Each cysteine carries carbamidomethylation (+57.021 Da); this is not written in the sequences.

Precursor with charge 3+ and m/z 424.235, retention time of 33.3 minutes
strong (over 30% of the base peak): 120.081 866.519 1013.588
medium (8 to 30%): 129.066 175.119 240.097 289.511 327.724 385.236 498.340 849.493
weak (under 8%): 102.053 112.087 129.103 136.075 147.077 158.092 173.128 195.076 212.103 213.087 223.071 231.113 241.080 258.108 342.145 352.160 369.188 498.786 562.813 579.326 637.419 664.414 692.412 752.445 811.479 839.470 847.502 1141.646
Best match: EQFPDRPLIR - 0.99
Molecular formula: C57H91N17O16 | Monoisotopic mass: 1269.6830 Da | Bonds covered: 7 of 9 | Species: Sordaria macrospora | Observed mass: 1269.683 Da
Matched peaks: 866.519 y7, 1013.588 y8, 120.081 imm F, 327.724 y5++, 240.097 b2-H2O, 849.493 y7-NH3, 175.119 y1, 289.511 y7+++, 498.340 y4, 385.236 y6++, 102.053 a1, 562.813 y9-NH3++, 692.412 int PDRPLI, 752.445 y6-NH3, 258.108 b2, 1141.646 y9, 369.188 int PDR, 579.326 int PDRPL, 498.786 y8-NH3++, 158.092 y1-NH3, 112.087 imm R-NH3, 213.087 int PD, 241.080 b2-NH3, 637.419 y5-NH3

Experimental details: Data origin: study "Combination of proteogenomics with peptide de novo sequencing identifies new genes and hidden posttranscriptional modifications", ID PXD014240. The sample was prepared from Sordaria macrospora. The digest was prepared with trypsin.